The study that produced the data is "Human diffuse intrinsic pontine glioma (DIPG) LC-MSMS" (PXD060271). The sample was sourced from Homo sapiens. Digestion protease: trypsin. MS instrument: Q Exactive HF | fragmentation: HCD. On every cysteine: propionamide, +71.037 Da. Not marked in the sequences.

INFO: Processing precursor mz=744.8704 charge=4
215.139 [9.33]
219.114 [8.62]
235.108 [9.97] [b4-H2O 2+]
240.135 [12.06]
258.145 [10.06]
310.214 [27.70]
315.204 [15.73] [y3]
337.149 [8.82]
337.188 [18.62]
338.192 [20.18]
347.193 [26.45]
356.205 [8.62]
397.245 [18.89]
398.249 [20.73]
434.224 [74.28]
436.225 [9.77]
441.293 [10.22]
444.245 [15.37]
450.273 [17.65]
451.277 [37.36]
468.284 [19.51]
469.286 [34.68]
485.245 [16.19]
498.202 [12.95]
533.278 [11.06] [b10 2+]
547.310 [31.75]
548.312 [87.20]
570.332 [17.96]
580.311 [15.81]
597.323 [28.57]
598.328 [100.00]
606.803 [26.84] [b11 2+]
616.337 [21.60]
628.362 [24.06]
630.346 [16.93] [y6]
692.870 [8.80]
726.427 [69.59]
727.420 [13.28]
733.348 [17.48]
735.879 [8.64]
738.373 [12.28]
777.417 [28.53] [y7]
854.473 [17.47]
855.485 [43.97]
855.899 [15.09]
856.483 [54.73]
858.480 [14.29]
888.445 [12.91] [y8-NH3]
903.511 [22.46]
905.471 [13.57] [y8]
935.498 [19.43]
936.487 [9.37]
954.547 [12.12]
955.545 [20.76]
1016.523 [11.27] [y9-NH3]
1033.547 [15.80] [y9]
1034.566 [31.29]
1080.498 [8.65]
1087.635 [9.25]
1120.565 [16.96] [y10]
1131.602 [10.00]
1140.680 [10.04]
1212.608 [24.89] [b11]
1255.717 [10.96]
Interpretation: DKENTGVLHAFPPCEFSQQFLDSPAK
How sure: probable
Other candidates: none
Mods: only the fixed ones
Matched intensity: 15%
Cleavages seen: 8 of 25
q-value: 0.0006
Precursor neutral mass: 2975.452 Da